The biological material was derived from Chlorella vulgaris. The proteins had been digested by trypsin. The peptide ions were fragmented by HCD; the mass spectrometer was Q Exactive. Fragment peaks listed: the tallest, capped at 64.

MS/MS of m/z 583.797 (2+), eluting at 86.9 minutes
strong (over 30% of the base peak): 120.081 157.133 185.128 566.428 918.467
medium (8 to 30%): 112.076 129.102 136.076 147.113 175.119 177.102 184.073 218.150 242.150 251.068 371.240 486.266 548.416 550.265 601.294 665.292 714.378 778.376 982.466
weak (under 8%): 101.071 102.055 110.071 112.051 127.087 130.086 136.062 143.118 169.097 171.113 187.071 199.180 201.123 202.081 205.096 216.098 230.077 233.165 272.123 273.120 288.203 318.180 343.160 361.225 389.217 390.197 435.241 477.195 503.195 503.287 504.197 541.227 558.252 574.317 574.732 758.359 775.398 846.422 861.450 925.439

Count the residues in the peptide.
Residue count: 10.

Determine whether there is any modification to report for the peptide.
Yes, the peptide has oxidation on M8.

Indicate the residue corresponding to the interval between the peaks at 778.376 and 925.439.
A residue mass of 147.068, that of phenylalanine (F), matches the observed gap of 147.063.

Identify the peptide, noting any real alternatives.
1. AIGFIDDM(+15.99)IR (secure, 99%)

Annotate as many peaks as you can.
120.081 is imm(F), 143.118 is internal IG-CO, 157.133 is a_2, 171.113 is internal IG, 175.119 is y_1, 177.102 is internal GF-CO, 185.128 is b_2, 205.096 is internal GF, 242.150 is b_3, 288.203 is y_2, 318.180 is internal IGF, 361.225 is a_4, 371.240 is y_3-CH4SO, 389.217 is b_4, 435.241 is y_3, 486.266 is y_4-CH4SO, 550.265 is y_4, 601.294 is y_5-CH4SO, 665.292 is y_5, 714.378 is y_6-CH4SO, 778.376 is y_6, 861.450 is y_7-CH4SO, 918.467 is y_8-CH4SO, 925.439 is y_7, 982.466 is y_8

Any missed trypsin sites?
No.

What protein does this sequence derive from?
Uncharacterized protein (D9Q98_005675, A0A9D4TMB2), residues 299 to 308.

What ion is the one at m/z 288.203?
The peak at m/z 288.203 comes from y_2, that is, the last 2 residues (IR), charge 1+.

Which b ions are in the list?
b2, b3 and b4.